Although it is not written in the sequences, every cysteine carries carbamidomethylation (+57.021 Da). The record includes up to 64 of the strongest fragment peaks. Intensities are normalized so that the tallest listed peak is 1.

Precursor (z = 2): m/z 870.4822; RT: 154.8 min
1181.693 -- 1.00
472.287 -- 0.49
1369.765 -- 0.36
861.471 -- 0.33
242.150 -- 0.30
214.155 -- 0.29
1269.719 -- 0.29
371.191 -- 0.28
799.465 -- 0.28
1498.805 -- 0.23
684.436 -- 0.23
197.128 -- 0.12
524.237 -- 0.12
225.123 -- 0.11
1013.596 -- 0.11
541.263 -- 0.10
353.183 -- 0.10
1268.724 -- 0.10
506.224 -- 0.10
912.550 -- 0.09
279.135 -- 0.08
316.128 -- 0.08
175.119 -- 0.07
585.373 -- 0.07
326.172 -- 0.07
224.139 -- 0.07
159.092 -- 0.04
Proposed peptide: QLETSPATIDVLPSIR 0.99
Mods: none
Theoretical neutral mass: 1738.9465 Da
Explained intensity: 84%
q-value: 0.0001
Precursor neutral mass: 1738.950 Da
Peak identities: y(1) +R 175.119; y(4) +PSI 472.287; y(5) +L 585.373; y(6) +V 684.436; y(7) +D 799.465; y(8) +I 912.550; y(9) +T 1013.596; y(11) +PA 1181.693; y(12) +S 1268.724; y(13) +T 1369.765; y(14) +E 1498.805; b(2) +QL 242.150; b(3) +E 371.191; b(2)-18 224.139; b(2)-17 225.123; b(3)-18 353.183; b(5)-18 541.263; a(2) 214.155; precursor-18^2 861.471

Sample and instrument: The protein sample was treated with trypsin for digestion. Mass spectrometer used: Q Exactive.